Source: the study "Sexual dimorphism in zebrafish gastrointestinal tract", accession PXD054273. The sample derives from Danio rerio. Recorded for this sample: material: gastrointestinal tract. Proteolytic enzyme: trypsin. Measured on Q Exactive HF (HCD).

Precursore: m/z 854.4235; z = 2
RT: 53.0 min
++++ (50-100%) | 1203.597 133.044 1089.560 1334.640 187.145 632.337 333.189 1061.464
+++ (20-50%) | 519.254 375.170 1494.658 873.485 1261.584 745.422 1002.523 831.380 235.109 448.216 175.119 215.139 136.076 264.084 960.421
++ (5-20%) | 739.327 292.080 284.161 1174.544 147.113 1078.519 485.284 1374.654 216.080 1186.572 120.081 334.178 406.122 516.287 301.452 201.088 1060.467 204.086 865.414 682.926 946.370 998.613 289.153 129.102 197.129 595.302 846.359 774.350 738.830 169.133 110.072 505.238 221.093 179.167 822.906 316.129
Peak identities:
m/z 175.119: y1 +R
m/z 485.284: y4 +PVN
m/z 774.350: y6 +C(cam)E
m/z 831.380: y7 +G
m/z 960.421: y8 +E
m/z 1061.464: y9 +T
m/z 1174.544: y10 +I
m/z 1261.584: y11 +S
m/z 1374.654: y12 +L
m/z 235.109: b2 +YA
m/z 334.178: b3 +V
m/z 516.287: b5-H2O
m/z 133.044: Imm-C(cam)
m/z 136.076: Imm-Y
Likeliest peptide: YAVLSITEGC(cam)EPVNR 99%
PTMs: carbamidomethylation on C10
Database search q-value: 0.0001
Measured neutral mass: 1706.832 Da
Likely co-fragmented peptide: TLC(cam)MNSEQILADGTR, charge 2, m/z 854.90; its peaks: b2 215.139, y3 333.189, b3 375.170, y4 448.216, y5 519.254, y6 632.337, y7 745.422, y8 873.485, y9 1002.523, y10 1089.560, y11 1203.597, y12 1334.640